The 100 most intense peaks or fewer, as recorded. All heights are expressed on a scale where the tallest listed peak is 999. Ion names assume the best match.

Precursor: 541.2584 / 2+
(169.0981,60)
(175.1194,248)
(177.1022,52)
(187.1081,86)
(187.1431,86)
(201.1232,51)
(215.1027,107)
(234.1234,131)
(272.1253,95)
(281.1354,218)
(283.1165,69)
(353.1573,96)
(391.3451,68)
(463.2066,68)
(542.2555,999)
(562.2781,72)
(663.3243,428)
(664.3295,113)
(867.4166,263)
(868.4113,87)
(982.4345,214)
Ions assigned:
175.1194  y_1
463.2066  y_3
562.2781  y_4
663.3243  y_5
867.4166  y_7
982.4345  y_8
215.1027  b_2
272.1253  b_3
187.1081  a_2
201.1232  internal TV
664.3295  y_5 iso1
Hits:
1. VDGFTVC(cam)QR, probability 0.99
Modifications: carbamidomethylation on C7
Formula: C45H72N14O15S
Calculated mass: 1080.5022 Da
Precursor mass error: +0.0 ppm
Bonds covered: 7 of 8
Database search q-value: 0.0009
Observed mass: 1080.502 Da
Residues the ladder does not order: C7-Q8

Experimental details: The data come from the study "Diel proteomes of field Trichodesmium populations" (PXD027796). Recorded for this sample: organism: Trichodesmium; material: colonies of mixed morphology; setting: open ocean surface, subtropical Atlantic; extract: SDS protein extract, tryptic digest. Proteins were proteolysed with trypsin. Mass spectrometer: Q Exactive HF.